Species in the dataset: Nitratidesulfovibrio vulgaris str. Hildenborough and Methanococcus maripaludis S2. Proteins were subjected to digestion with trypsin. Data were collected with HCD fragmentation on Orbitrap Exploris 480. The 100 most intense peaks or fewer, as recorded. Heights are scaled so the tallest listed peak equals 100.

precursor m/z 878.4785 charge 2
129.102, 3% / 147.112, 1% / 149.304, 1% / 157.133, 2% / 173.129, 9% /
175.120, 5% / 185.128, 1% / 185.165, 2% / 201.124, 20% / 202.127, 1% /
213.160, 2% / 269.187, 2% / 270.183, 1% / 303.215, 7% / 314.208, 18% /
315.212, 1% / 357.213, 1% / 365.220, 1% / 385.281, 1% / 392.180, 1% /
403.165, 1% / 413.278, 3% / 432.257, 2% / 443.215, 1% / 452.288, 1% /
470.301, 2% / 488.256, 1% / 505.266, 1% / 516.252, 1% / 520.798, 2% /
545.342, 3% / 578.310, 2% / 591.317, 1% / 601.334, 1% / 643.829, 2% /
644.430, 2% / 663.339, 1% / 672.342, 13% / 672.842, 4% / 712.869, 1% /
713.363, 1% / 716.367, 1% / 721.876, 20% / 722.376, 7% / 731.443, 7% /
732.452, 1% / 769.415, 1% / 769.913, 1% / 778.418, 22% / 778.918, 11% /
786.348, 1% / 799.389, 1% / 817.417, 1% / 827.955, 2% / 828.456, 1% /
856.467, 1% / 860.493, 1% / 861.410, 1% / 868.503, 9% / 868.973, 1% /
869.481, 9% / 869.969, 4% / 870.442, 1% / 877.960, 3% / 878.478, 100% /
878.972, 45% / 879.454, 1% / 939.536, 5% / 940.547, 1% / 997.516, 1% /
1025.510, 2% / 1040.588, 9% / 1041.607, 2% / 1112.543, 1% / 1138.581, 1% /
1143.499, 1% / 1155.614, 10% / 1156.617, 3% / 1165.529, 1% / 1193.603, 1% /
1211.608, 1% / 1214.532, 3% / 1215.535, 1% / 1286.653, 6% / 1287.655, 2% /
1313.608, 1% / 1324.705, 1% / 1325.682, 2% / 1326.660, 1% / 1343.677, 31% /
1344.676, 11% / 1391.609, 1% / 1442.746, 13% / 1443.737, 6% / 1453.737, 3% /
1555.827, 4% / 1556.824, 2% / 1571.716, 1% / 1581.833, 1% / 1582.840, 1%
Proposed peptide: TVIVGMDTAHSVLEKR
Posterior probability: 99%
Chemical formula: C75H130N22O24S; Precursor mass error: +4.3 ppm; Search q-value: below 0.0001; Protein: Methyl-coenzyme M reductase subunit alpha (mcrA, Q6LWZ5); Taxon: Methanococcus maripaludis; Precursor neutral mass: 1754.942 Da; Order not shown by the fragments: none
Matched peaks:
  175.120 y1 +R
  303.215 y2 +K
  432.257 y3 +E
  545.342 y4 +L
  731.443 y6 +SV
  868.503 y7 +H
  939.536 y8 +A
  1040.588 y9 +T
  520.798 y9++
  1155.614 y10 +D
  578.310 y10++
  1286.653 y11 +M
  643.829 y11++
  1343.677 y12 +G
  672.342 y12++
  1442.746 y13 +V
  721.876 y13++
  1555.827 y14 +I
  778.418 y14++
  827.955 y15++ +V
  201.124 b2 +TV
  314.208 b3 +I
  413.278 b4 +V
  470.301 b5 +G
  601.334 b6 +M
  716.367 b7 +D
  817.417 b8 +T
  1025.510 b10 +AH
  1112.543 b11 +S
  1211.608 b12 +V
  1324.705 b13 +L
  1453.737 b14 +E
  1581.833 b15 +K
  1138.581 y10-NH3
  1326.660 y12-NH3
  663.339 y12-H2O++
  712.869 y13-H2O++
  769.415 y14-H2O++
  452.288 b5-H2O
  870.442 b9-H2O
  1193.603 b12-H2O
  173.129 a2
  385.281 a4
  997.516 a10
  869.969 precursor-NH3++
  878.478 precursor++
  185.165 int(VI-CO)
  213.160 int(VI)
  270.183 int(IVG)
  403.165 int(VGMD)
  202.127 b2 isotope
  315.212 b3 isotope
  672.842 y12++ isotope
  722.376 y13++ isotope
  732.452 y6 isotope
  769.913 y14-H2O++ isotope
  778.918 y14++ isotope
  828.456 y15++ isotope
  878.972 precursor++ isotope
  940.547 y8 isotope
  1156.617 y10 isotope
  1287.655 y11 isotope
  1344.676 y12 isotope
  1443.737 y13 isotope
  1556.824 y14 isotope
  1582.840 b15 isotope